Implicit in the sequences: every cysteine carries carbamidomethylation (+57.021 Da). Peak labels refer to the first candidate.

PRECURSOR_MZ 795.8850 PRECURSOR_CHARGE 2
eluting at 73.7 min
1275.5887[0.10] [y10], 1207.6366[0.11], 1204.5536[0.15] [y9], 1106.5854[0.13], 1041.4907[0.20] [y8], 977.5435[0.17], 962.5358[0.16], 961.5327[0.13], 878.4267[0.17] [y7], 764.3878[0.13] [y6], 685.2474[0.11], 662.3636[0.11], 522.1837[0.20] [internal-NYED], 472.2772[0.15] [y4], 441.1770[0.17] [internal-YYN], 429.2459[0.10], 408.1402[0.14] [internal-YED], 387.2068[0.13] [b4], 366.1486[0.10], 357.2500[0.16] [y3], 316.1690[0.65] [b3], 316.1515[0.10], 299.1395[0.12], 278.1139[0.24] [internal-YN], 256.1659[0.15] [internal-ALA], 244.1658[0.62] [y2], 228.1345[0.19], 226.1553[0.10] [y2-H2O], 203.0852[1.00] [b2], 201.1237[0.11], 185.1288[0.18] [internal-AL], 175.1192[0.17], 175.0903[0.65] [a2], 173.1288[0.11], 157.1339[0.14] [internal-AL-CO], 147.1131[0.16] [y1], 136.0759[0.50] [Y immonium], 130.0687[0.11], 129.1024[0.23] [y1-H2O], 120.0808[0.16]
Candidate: MALAYYNYEDLPK 0.99
Modified residues: none
Chemical formula: C74H107N15O22S
Theoretical neutral mass: 1589.7436 Da
Precursor mass error: +7.5 ppm
Explained intensity: 74%
Stretches of unproven order: M1-A2, Y8-E9

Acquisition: Species: Homo sapiens. Sample details: clinical group: histologically normal; time: fetal; material: liver; extract: basic reversed-phase peptide fractionation; method: basic reversed-phase fractionation, LTQ Orbitrap Elite; fraction: 17. Fragmented using HCD.